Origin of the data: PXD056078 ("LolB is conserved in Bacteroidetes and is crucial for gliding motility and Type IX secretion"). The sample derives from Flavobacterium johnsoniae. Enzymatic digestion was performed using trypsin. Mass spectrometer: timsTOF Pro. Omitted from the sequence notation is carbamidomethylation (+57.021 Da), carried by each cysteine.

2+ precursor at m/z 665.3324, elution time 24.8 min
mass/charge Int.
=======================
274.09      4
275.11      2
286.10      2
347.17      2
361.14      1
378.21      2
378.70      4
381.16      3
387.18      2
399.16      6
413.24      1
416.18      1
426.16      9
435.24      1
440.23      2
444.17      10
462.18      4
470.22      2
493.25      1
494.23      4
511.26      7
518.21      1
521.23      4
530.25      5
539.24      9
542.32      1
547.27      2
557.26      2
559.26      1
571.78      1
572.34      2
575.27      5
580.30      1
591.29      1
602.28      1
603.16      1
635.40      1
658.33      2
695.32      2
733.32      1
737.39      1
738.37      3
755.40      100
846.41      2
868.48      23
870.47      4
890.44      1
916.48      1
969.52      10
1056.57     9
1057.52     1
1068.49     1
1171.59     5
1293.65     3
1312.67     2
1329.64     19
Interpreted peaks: 440.23 -> y3 +QHR | 511.26 -> y4 +A | 658.33 -> y5 +F | 755.40 -> y6 +P | 868.48 -> y7 +L | 969.52 -> y8 +T | 1056.57 -> y9 +S | 1171.59 -> y10 +D | 361.14 -> b4 | 462.18 -> b5 +T | 575.27 -> b6 +L | 890.44 -> b9 +PFA | 738.37 -> y6-NH3 | 444.17 -> b5-H2O | 557.26 -> b6-H2O | 547.27 -> a6 | 347.17 -> internal FAQ
Likeliest peptide: SADSTLPFAQHR [very high, 99%]
Modifications: none
Error: +2.2 ppm
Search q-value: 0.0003
Observed mass: 1328.650 Da